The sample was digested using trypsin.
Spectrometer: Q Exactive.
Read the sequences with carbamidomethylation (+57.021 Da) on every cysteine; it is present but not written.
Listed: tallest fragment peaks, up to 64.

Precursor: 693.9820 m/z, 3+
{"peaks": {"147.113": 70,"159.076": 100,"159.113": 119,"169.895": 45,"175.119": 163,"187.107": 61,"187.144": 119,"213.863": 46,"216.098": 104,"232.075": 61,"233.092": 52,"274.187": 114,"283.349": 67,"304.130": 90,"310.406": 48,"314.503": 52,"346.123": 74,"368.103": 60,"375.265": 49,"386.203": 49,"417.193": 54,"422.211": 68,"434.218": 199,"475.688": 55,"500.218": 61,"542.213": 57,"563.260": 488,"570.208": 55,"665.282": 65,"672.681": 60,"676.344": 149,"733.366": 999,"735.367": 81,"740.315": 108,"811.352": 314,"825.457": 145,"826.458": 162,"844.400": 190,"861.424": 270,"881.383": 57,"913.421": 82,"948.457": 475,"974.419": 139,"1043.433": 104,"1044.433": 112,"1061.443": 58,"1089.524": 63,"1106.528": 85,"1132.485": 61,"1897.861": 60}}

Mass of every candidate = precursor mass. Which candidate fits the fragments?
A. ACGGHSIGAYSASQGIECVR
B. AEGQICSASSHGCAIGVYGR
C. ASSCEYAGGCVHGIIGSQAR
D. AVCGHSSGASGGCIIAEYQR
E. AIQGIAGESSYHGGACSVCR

It is A, ACGGHSIGAYSASQGIECVR. Ion types: b and y; matched: 16 for A, 2 for B, 2 for C, 1 for D and 2 for E.

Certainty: 99%
Labelled peaks:
  159.076 int(SA)
  175.119 y1
  216.098 int(SQ)
  232.075 b2
  274.187 y2
  386.203 int(SQGI)
  417.193 y3-NH3
  422.211 y7-H2O(2+)
  434.218 y3
  542.213 a6
  563.260 y4
  570.208 b6
  665.282 b7-H2O
  676.344 y5
  733.366 y6
  740.315 b8
  811.352 b9
  844.400 y7-NH3
  861.424 y7
  948.457 y8
  974.419 b10
  1043.433 b11-H2O
  1044.433 b11-H2O+i
  1061.443 b11
  1106.528 y10
  1132.485 b12